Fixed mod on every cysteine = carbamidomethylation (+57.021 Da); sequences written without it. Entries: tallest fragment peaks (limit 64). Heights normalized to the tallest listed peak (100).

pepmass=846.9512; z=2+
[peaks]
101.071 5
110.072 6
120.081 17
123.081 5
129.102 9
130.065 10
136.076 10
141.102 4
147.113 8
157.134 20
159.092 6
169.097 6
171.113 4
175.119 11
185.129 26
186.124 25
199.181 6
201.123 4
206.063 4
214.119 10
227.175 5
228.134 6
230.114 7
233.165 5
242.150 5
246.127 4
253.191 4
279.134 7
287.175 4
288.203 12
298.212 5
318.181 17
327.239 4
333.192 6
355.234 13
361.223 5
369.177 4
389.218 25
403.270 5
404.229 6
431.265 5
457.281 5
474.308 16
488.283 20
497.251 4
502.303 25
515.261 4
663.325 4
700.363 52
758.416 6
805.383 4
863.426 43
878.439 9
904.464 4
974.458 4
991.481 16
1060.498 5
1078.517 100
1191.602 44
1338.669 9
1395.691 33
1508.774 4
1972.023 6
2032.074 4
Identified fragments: 175.119 is y1 | 288.203 is y2 | 488.283 is y4 | 700.363 is y6 | 863.426 is y7 | 991.481 is y8 | 1078.517 is y9 | 1191.602 is y10 | 1338.669 is y11 | 1395.691 is y12 | 1508.774 is y13 | 185.129 is b2 | 298.212 is b3 | 355.234 is b4 | 502.303 is b5 | 974.458 is y8-NH3 | 1060.498 is y9-H2O | 157.134 is a2 | 327.239 is a4 | 474.308 is a5 | 171.113 is int. IG | 199.181 is int. II-CO | 201.123 is int. IS | 227.175 is int. II | 318.181 is int. IGF | 431.265 is int. IIGF | 101.071 is Imm-Q | 120.081 is Imm-F | 136.076 is Imm-Y
Rank 1: AIIGFISQYPDAELR (almost certain, 99%)
Calculated mass: 1691.8883 Da
Intensity explained: 70%
Bonds covered: 11 of 14
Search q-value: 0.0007
Residues whose order the peaks leave open: A1-I2, P10-D11, A12-E13

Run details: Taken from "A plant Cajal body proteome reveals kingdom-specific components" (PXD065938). The sample was taken from Nicotiana benthamiana. Sample details: material: leaf; extract: streptavidin-enriched biotinylated proteins; treatment: biotin labelling; method: Q Exactive HF, top7; pooled peak list. Protein digestion was performed with trypsin. Processing: isotope clusters collapsed and converted to charge 1; other peaks left as measured.